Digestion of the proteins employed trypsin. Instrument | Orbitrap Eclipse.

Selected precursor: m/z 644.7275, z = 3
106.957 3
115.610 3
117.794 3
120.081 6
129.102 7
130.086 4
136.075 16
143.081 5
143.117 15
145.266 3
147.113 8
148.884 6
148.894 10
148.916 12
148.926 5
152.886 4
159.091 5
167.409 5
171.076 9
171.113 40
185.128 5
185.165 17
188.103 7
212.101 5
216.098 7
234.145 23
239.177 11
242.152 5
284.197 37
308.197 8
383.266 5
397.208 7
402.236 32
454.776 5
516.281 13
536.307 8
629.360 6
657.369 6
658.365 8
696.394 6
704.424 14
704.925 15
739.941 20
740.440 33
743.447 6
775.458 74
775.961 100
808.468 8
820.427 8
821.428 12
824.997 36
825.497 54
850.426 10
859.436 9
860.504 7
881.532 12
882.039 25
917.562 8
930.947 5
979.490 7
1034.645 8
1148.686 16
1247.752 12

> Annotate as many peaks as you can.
{"y1 +K": 147.113, "y2 +S": 234.145, "y4 +PA": 402.236, "y5 +N": 516.281, "y6 +L": 629.360, "y13++": 704.424, "y14++ +A": 739.941, "y15++ +A": 775.458, "y16++ +V": 824.997, "y17++ +L": 881.532, "b2 +VA": 171.113, "b3 +L": 284.197, "b4 +V": 383.266, "y1-H2O": 129.102, "y1-NH3": 130.086, "a2": 143.117, "int(VAA)": 242.152, "y13++ M+1": 704.925, "y14++ M+1": 740.440, "y15++ M+1": 775.961, "y16++ M+1": 825.497}

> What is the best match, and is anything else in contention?
VALVAAGRPIEILLNPASK
Assignment confidence: near certain, 99%

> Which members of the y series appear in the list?
y1, y2, y4, y5, y6, y13, y14, y15, y16 and y17.

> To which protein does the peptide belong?
DnaK family protein (TGME49_226830, S8F106), residues 71 to 89.

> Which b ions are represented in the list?
b2, b3 and b4.